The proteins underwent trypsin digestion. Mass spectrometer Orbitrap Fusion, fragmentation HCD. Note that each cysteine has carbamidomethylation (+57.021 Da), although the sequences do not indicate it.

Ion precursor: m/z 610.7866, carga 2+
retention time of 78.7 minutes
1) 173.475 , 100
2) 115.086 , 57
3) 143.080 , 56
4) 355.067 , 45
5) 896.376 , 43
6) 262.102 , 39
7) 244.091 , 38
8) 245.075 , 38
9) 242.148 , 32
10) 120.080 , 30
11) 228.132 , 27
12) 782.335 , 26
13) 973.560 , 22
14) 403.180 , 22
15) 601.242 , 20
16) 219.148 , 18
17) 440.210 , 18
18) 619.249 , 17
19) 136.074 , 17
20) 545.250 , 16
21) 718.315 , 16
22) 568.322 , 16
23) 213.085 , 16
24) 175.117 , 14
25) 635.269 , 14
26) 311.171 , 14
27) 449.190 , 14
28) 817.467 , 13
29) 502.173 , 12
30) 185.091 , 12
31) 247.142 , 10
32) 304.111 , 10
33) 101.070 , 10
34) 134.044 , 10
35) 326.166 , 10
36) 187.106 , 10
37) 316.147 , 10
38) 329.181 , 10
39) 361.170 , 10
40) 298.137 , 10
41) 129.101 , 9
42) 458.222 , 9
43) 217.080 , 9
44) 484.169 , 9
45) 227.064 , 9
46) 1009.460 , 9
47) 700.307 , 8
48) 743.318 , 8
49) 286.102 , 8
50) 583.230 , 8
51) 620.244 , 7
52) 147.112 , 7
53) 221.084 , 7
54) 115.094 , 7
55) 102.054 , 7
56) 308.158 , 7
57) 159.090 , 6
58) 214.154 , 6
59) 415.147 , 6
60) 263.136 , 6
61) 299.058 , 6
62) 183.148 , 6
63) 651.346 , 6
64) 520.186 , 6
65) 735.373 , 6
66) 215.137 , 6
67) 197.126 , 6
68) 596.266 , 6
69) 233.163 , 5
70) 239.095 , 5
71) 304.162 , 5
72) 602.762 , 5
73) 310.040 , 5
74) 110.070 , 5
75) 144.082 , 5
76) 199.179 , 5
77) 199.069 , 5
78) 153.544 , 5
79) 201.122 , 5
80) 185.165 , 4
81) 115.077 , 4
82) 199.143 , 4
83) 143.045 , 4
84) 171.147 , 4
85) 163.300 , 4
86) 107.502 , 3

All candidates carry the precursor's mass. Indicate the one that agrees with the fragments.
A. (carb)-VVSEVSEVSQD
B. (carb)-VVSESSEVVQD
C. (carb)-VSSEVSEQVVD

Answer: B
Matches (b and y ions) = 6 for A, 8 for B and 3 for C.

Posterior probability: 90%
Identified fragments:
134.04,y1
262.10,y2
361.17,y3
143.08,b1
242.15,b2
329.18,b3
458.22,b4
545.25,b5
244.09,y2-18
245.08,y2-17
311.17,b3-18
440.21,b4-18
743.32,b7-18
115.09,a1
214.15,a2
286.10,int. SES-18
298.14,int. VSE-18
304.11,int. SES
316.15,int. VSE
403.18,int. VSES
101.07,Imm-Q
102.05,Imm-E
144.08,b1+i